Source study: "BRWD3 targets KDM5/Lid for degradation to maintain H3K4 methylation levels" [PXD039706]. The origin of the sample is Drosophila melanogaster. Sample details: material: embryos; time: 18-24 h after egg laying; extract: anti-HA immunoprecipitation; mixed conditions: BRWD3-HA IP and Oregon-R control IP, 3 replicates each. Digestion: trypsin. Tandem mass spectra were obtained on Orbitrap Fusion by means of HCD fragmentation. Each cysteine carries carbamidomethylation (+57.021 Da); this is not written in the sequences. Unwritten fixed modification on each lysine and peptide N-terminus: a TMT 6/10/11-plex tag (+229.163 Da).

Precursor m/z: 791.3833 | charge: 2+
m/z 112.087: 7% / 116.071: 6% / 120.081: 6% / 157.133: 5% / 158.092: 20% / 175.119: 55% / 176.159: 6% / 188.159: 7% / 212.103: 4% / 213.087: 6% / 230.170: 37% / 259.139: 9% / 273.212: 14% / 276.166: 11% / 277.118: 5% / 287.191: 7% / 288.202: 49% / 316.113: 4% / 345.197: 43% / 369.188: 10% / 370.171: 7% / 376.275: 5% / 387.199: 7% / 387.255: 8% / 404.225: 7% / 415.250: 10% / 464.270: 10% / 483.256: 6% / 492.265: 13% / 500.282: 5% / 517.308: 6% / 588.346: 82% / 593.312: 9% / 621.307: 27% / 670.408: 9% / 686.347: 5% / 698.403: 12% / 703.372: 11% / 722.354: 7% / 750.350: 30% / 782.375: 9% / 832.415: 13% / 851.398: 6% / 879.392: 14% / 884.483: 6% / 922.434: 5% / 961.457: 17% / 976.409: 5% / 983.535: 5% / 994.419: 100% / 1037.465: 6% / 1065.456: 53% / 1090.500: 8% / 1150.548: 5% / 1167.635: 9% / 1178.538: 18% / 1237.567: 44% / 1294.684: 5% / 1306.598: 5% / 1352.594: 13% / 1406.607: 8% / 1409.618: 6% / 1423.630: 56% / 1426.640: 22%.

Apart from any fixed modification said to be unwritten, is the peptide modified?
Negative.

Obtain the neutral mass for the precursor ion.
By the relation M = (m/z − 1.00728) × 2, M is 1580.752 Da.

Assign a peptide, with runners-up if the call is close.
DFEEEDAIQTR
Assignment confidence: very strong

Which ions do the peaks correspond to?
112.087,Imm-R-NH3
120.081,Imm-F
158.092,y1-NH3
175.119,y1
230.170,cleaved tag
259.139,y2-NH3
276.166,y2
277.118,int(FE)
316.113,int(EDA)
345.197,b1
387.199,y3-NH3
404.225,y3
464.270,a2
492.265,b2
500.282,y4-NH3
517.308,y4
588.346,y5
593.312,a3
621.307,b3
686.347,y6-NH3
703.372,y6
722.354,a4
750.350,b4
782.375,precursor-H2O^2+
832.415,y7
851.398,a5
879.392,b5
961.457,y8
976.409,b6-H2O
994.419,b6
1037.465,a7
1065.456,b7
1090.500,y9
1150.548,a8
1178.538,b8
1237.567,y10
1306.598,b9

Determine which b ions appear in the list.
b1, b2, b3, b4, b5, b6, b7, b8 and b9.

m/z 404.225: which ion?
m/z 404.225: y3, the last 3 residues (QTR), charge 1+.

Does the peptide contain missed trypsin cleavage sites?
Missed sites: 0.